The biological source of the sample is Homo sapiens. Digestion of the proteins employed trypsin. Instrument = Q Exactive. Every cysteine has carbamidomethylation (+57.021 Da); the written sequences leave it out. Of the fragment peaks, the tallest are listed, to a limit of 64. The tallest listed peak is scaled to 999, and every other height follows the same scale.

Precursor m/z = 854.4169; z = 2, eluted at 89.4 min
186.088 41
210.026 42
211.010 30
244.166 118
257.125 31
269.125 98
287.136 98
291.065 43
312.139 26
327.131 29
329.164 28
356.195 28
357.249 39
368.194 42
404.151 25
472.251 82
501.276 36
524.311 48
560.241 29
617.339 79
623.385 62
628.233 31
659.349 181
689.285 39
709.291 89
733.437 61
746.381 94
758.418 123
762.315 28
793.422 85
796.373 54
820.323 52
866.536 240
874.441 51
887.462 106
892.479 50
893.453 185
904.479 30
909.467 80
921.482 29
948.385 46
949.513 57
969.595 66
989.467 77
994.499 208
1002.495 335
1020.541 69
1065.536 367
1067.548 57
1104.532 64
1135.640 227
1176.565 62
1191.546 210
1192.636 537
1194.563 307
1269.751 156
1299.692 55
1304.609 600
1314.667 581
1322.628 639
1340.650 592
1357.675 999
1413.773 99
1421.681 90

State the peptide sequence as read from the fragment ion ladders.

For the precursor at m/z 854.4169 in charge state 2+, the neutral mass is 1706.819 Da.

y ladder as read from the C-terminus, with water plus a proton (19.018) as the base:
y2 244.166: +225.148 = a gap that may be K + P (this step gives no order)
y3 357.249: +113.083 = L/I
y5 617.339: +260.090 = a gap that may be E + M (this step gives no order)
y6 746.381: +129.042 = a gap consistent with E
y7 893.453: +147.072 = F
y8 994.499: +101.046 = T
y9 1065.536: +71.037 = A
y10 1194.563: +129.027 = E
y11 1322.628: +128.065 = Q
y12 1421.681: +99.053 = V
Step from the final y ion to the whole peptide (MH+): 286.15 = an unread stretch

b series, N-terminal end first, starting from the mass of a proton (1.007):
b2 186.088: +185.081 = a gap that may be A + N, or G + Q (this step gives no order)
b3 287.136: +101.048 = T

Together the steps give [gap 185.081]TVQEATF[gap 129.042][gap 260.090]L[gap 225.148], with each open stretch written as its mass. Any L could be I.

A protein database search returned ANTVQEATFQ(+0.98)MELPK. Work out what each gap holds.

Gap 185.081 -> AN (185.080)
Gap 129.042 -> Q(+0.98) (129.043)
Gap 260.090 -> ME (260.083)
Gap 225.148 -> PK (225.148)
The whole peptide comes to 1706.819 Da, against 1706.819 measured.

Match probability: 0.99
Identified fragments: [(186.088, "b2+"), (244.166, "y2+"), (269.125, "b3-H2O+"), (287.136, "b3+"), (357.249, "y3+"), (368.194, "b4-H2O+"), (617.339, "y5+"), (746.381, "y6+"), (893.453, "y7+"), (994.499, "y8+"), (1065.536, "y9+"), (1176.565, "y10-H2O+"), (1194.563, "y10+"), (1304.609, "y11-H2O+"), (1322.628, "y11+"), (1421.681, "y12+")]